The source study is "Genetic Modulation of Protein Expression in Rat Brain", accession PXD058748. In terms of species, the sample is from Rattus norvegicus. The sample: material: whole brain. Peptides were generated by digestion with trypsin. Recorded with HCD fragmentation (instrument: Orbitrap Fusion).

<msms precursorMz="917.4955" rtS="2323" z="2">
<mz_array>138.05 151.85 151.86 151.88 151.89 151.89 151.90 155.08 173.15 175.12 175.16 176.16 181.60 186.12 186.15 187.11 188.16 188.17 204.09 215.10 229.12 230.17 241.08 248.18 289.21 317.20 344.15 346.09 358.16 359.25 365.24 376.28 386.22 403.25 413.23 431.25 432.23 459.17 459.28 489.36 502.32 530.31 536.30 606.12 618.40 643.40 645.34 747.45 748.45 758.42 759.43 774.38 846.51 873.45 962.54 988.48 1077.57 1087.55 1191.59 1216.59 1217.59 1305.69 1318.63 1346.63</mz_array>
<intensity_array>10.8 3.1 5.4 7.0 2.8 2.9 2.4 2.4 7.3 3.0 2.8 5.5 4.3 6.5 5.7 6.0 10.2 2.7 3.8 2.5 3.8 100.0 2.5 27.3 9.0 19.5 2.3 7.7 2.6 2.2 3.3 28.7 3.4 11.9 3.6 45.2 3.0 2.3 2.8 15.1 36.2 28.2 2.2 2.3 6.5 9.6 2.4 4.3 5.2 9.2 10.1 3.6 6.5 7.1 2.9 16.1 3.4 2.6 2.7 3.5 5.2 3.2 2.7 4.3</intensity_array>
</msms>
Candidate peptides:
  [TMT6plex]-SNVIDDDVEEIK[TMT6plex] - 99%
Molecular formula: C73[13C]8H134N16[15N]2O29
Precursor mass error: -0.5 ppm
Share of listed intensity explained: 69%
Cleavages seen: 11 of 11
Protein match: Signal transducing adapter molecule 2 (Stam2, Q5XHY7)
Position in protein: 272-283
Taxon: Rattus norvegicus
Neutral mass: 1832.976 Da
Order taken from the database: none
Peak assignments: 376.28 y1, 489.36 y2, 618.40 y3, 747.45 y4, 846.51 y5, 1191.59 y8, 317.20 b1, 431.25 b2, 530.31 b3, 643.40 b4, 758.42 b5, 873.45 b6, 988.48 b7, 1087.55 b8, 1216.59 b9, 359.25 y1-NH3, 413.23 b2-H2O, 289.21 a1, 403.25 a2, 502.32 a3, 187.11 int DV-CO, 215.10 int DV, 229.12 int ID, 344.15 int IDD, 346.09 int DDD, 358.16 int VEE, 459.17 int IDDD, 230.17 cleaved tag